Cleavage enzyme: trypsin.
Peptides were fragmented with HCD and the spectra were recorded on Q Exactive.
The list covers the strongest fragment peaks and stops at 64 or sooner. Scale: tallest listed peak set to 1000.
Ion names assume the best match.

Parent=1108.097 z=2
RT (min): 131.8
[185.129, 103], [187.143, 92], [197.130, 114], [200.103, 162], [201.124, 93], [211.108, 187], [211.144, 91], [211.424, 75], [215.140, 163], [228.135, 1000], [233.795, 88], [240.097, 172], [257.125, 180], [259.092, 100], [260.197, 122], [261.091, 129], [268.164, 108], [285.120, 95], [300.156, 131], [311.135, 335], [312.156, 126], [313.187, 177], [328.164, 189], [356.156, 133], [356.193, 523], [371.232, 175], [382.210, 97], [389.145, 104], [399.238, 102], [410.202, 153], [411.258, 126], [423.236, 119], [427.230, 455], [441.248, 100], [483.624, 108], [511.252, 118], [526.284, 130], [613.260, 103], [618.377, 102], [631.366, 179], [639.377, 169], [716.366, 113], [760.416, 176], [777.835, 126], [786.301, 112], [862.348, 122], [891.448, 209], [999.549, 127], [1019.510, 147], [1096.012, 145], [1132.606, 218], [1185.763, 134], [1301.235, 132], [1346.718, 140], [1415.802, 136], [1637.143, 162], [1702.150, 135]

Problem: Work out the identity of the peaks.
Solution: 260.197: y2, 631.366: y5, 760.416: y6, 891.448: y7, 1019.510: y8, 1132.606: y9, 1346.718: y11, 228.135: b2, 356.193: b3, 427.230: b4, 371.232: y3-H2O, 211.108: b2-NH3, 410.202: b4-NH3, 399.238: a4, 300.156: internal AID, 313.187: internal QAI, 328.164: internal QQA, 441.248: internal QQAI

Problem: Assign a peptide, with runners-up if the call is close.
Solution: VQQAIDTITLLQMEIEELK
Confidence in the match: 99%

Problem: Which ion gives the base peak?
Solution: m/z: 228.135 | Ion: b2 | Description: the first 2 residues (VQ), charge 1+

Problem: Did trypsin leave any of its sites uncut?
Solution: None were missed.